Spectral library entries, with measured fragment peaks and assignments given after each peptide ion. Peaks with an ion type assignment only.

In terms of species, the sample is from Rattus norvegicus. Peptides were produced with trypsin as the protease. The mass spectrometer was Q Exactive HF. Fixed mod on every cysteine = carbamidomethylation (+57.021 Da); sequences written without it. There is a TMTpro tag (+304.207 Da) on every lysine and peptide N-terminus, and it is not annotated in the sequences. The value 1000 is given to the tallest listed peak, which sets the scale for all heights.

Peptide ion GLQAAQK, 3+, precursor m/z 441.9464
1. 603.378 = 1000 "b3+"
2. 475.320 = 858 "b2+"
3. 451.320 = 630 "y1+"
4. 362.236 = 449 "b1+"
5. 562.351 = 397 "y2-NH3+"
6. 579.378 = 344 "y2+"
7. 674.415 = 174 "b4+"
8. 447.325 = 151 "a2+"
9. 561.368 = 146 "y2-H2O+"
10. 650.415 = 140 "y3+"
11. 305.214 = 131 "whole tag"
12. 575.383 = 102 "a3+"
13. 115.086 = 38 "internal AA-CO"
14. 143.081 = 32 "internal AA"
15. 200.103 = 30 "internal QA"
16. 226.164 = 29 "y1++"
17. 646.421 = 28 "a4+"
18. 721.452 = 24 "y4+"
19. 657.388 = 22 "b4-NH3+"
20. 745.453 = 19 "b5+"
Posterior probability: 99%